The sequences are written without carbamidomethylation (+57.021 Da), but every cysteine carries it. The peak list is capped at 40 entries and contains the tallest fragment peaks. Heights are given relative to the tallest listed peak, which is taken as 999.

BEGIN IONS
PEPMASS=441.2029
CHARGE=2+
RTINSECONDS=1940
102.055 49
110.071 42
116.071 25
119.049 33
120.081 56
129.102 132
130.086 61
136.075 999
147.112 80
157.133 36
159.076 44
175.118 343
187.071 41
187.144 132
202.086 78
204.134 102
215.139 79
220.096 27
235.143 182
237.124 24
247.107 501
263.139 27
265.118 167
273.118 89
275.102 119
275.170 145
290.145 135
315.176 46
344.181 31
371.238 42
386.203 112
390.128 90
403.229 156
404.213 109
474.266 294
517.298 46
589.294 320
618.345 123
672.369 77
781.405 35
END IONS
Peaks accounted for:
| m/z | ion |
|---|---|
| 175.118 | y1+ |
| 290.145 | y2+ |
| 403.229 | y3+ |
| 474.266 | y4+ |
| 589.294 | y5+ |
| 273.118 | y2-NH3+ |
| 386.203 | y3-NH3+ |
| 275.102 | b2-H2O+ |
| 390.128 | b3-H2O+ |
| 102.055 | a1+ |
| 265.118 | a2+ |
| 159.076 | internal-DA-CO |
| 187.071 | internal-DA |
| 136.075 | imm(Y) |
Top candidate: EYDALDR
Match confidence: 0.99
Mods: none; Theoretical neutral mass: 880.3927 Da; Precursor error: -1.6 ppm; Intensity explained: 57%; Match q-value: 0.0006; Protein: C4-type zinc ribbon domain-containing protein (HMPREF9195_02183, A0AA87NQI1); Order not shown by the fragments: E1-Y2
Further peaks fit a co-eluting peptide: VYTIEAGK (2+, m/z 440.74): y1+ 147.112, y2+ 204.134, b2+ 263.139, y3+ 275.170, y4+ 404.213, y5+ 517.298, y6+ 618.345, y7+ 781.405

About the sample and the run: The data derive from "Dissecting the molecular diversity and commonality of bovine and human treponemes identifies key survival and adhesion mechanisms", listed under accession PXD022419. Experimental condition: material: cell pellet. Peptides were produced with trypsin as the protease. Analysis was carried out on Q Exactive.